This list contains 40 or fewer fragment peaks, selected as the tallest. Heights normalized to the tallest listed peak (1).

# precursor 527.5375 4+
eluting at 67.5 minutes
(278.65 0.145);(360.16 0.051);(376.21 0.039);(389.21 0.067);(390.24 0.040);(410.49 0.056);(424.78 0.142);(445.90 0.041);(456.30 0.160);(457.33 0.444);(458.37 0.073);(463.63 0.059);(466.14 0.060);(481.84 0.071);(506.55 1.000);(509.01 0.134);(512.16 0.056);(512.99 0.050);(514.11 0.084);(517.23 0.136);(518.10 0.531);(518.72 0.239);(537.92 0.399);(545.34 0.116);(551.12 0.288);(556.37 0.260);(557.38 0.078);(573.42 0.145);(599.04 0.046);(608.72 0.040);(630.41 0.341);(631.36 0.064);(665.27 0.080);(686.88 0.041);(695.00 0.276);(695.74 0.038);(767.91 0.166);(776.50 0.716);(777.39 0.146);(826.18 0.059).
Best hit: K(+229.16)VVYENAYGQFIGPHR
Posterior probability: 0.98
Next best: none
Mods: a TMT 6/10/11-plex tag on K1
Calculated mass: 2106.1213 Da
Error: -0.2 ppm
Intensity explained: 63%
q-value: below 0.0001
Protein: Thioredoxin reductase 1, cytoplasmic (TXNRD1, Q16881)
Position in protein: 274-289
Observed mass: 2106.121 Da
Residues the ladder does not order: K1-V2, G9-I12, G13-R16
Fragment assignments:
278.65 → b3^2+
424.78 → b5^2+
456.30 → y8^2+
457.33 → b2
458.37 → b2 isotope
466.14 → y4
481.84 → b6^2+
517.23 → b7^2+
518.10 → y13^3+
537.92 → y9^2+
551.12 → y14^3+
556.37 → b3
557.38 → b3 isotope
573.42 → y10^2+
599.04 → b8^2+
630.41 → y11^2+
695.00 → y12^2+
776.50 → y13^2+
826.18 → y14^2+

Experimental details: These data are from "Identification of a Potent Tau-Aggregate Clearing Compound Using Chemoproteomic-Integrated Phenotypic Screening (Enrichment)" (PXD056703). The analysed material came from Homo sapiens. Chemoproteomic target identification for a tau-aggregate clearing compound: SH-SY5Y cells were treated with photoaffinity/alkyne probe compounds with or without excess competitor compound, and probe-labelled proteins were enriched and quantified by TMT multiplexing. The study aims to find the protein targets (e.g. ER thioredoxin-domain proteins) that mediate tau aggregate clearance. The protein sample was treated with trypsin for digestion. Fragmentation: CID; instrument: Orbitrap Fusion Lumos. Fragment m/z values are accurate only to about 0.5.